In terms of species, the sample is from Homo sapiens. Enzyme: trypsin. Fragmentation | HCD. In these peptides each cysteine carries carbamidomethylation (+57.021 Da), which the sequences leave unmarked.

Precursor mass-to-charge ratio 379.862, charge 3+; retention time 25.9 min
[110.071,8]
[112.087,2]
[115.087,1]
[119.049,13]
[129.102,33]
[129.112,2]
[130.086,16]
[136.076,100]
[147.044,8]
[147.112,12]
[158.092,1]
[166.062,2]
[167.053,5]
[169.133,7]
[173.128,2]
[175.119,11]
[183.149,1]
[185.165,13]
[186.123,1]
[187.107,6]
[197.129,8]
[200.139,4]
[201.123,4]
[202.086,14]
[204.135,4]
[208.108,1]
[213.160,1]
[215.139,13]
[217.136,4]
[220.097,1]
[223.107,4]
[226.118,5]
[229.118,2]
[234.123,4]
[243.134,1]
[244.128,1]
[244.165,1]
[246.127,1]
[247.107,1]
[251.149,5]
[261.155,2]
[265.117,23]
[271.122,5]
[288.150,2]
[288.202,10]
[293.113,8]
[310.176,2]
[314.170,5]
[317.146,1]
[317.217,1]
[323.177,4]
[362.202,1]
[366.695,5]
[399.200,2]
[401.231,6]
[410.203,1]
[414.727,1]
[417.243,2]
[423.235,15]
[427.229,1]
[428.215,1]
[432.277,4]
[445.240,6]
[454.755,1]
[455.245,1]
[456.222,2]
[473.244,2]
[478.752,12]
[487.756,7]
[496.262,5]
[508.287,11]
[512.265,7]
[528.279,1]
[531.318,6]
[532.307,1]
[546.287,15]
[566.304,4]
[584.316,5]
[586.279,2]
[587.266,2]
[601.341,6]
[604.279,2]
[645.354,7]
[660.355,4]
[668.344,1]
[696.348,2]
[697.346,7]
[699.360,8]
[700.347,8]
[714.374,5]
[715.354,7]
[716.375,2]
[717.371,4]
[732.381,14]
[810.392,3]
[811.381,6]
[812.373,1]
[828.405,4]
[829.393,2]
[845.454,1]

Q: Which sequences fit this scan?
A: YELMRPSNK
How sure: 0.99

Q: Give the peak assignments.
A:
112.087,imm R-NH3
129.102,y1-H2O
129.112,imm R
130.086,y1-NH3
136.076,imm Y
147.112,y1
215.139,int EL-CO
243.134,int EL
244.128,y2-NH3
261.155,y2
265.117,a2
288.150,int MR
293.113,b2
366.695,y6^2
401.231,int LMR
414.727,y7-NH3^2
423.235,y7^2
427.229,y4-H2O
428.215,y4-NH3
445.240,y4
478.752,y8-H2O^2
487.756,y8^2
584.316,y5-NH3
601.341,y5
714.374,y6-H2O
715.354,y6-NH3
732.381,y6